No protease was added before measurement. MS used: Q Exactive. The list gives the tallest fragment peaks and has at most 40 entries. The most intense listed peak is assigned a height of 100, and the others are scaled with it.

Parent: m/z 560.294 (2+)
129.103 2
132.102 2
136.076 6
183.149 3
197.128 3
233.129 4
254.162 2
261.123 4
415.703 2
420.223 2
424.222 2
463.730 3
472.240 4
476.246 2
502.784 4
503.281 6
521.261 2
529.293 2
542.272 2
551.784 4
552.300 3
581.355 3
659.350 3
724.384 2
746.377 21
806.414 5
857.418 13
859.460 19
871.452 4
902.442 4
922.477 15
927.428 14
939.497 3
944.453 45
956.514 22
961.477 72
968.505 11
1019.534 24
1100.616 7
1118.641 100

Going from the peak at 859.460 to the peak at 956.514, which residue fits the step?
The gap amounts to 97.054; the matching residue is proline (P) at residue mass 97.053.

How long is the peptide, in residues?
9 residues long.

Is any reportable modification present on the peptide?
No, there is none to report.

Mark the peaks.
659.350 is y5; 859.460 is y7 +LS; 956.514 is y8 +P; 261.123 is b2 +YP; 746.377 is b6; 939.497 is y8-NH3; 857.418 is b7-NH3; 233.129 is a2; 551.784 is precursor-NH3^2; 136.076 is imm(Y)

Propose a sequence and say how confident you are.
YPLSERQQV
Confidence: almost certain

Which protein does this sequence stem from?
Ankyrin repeat domain-containing protein 11 (ANKRD11, Q6UB99), residues 109 to 117.

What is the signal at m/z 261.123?
The signal at m/z 261.123 corresponds to b2, namely the first 2 residues (YP), charge 1+.

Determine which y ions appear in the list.
y5, y7 and y8.